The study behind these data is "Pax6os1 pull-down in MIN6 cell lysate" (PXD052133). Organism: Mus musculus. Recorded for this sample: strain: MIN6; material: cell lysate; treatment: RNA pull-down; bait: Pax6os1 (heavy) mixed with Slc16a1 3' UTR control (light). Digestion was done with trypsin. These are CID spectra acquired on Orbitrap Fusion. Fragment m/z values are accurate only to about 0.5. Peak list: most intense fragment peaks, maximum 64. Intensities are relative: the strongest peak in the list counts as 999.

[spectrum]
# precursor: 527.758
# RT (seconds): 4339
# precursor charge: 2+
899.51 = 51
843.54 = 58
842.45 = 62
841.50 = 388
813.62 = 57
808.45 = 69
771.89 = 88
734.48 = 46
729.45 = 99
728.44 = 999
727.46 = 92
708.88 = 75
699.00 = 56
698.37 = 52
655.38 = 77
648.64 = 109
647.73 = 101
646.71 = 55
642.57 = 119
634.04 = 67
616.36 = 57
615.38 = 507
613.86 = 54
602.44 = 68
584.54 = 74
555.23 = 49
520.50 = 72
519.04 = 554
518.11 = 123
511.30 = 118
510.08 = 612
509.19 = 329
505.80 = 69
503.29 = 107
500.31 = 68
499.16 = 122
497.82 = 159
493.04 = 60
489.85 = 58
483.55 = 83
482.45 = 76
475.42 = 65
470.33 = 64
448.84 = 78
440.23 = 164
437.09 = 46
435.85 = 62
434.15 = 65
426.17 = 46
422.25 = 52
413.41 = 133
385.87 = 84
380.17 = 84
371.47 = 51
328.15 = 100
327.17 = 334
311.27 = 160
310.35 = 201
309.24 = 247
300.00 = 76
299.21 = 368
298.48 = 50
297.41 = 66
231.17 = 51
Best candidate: YYLDSLDR[Label:13C(6)15N(4)]
Confidence: high, 99%
Modifications: a heavy SILAC label on R8 | Elemental formula: C41[13C]6H69N7[15N]4O16 | Backbone bonds with an ion: 4 of 7 | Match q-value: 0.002 | Protein match: Guanine nucleotide-binding protein G(o) subunit alpha (Gnao1, P18872) | Residues: 155-162 | Species: Mus musculus | Measured neutral mass: 1053.501 Da
Fragment annotation:
a2: 299.21
b2-H2O: 309.24
b2: 327.17
y3: 413.41
b3-H2O: 422.25
b3: 440.23
p-H2O++: 519.04
b4: 555.23
y5: 615.38
y5 M+1: 616.36
a6: 727.46
y6: 728.44
y6 M+1: 729.45